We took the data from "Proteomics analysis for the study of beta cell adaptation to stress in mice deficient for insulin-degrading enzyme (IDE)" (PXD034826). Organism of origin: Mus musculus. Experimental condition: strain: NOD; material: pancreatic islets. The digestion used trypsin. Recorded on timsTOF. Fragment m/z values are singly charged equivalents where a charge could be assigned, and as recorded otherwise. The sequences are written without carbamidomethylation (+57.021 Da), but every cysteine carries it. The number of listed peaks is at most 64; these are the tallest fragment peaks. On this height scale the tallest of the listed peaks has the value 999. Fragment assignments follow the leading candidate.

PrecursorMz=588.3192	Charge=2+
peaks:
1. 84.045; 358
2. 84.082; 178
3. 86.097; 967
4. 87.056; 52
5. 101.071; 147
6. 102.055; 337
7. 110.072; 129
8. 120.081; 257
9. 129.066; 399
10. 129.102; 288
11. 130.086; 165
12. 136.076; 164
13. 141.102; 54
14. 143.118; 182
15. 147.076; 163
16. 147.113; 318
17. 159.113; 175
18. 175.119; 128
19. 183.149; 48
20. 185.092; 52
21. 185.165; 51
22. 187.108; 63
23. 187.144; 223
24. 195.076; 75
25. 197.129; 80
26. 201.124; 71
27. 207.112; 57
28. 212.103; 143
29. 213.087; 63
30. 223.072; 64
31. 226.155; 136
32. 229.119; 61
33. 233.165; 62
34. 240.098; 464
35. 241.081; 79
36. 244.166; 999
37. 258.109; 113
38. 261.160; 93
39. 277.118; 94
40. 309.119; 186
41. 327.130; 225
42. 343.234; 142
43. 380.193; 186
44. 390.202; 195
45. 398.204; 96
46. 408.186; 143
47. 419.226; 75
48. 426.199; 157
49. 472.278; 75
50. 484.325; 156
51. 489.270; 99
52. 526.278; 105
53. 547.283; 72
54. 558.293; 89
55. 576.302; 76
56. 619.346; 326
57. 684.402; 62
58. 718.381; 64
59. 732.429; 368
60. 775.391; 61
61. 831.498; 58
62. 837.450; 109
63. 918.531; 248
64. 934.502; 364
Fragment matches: y1 +K (147.113), y2 +P (244.166), y3 +V (343.234), y4 +E (472.278), y5 +F (619.346), y6 +L (732.429), y7 +V (831.498), y8 +S (918.531), b2 +EQ (258.109), y1-H2O (129.102), y1-NH3 (130.086), y2-H2O (226.155), b2-H2O (240.098), b2-NH3 (241.081), b3-H2O (327.130), b4-H2O (426.199), a1 (102.055), int SV-CO (159.113), int SV (187.108), int VP (197.129), int EV-CO (201.124), int EV (229.119), int LF-CO (233.165), int LF (261.160), int FE (277.118), int LFE (390.202), int VLFE (489.270), imm(E-H2O) (84.045), imm(K-NH3) (84.082), imm(L/I) (86.097), imm(Q) (101.071), imm(F) (120.081)
Proposed peptide: EQSVLFEVPK, 0.99
Modified residues: none; Calculated mass: 1174.6234 Da; Backbone bonds with an ion: 8 of 9; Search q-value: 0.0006; Organism: Mus musculus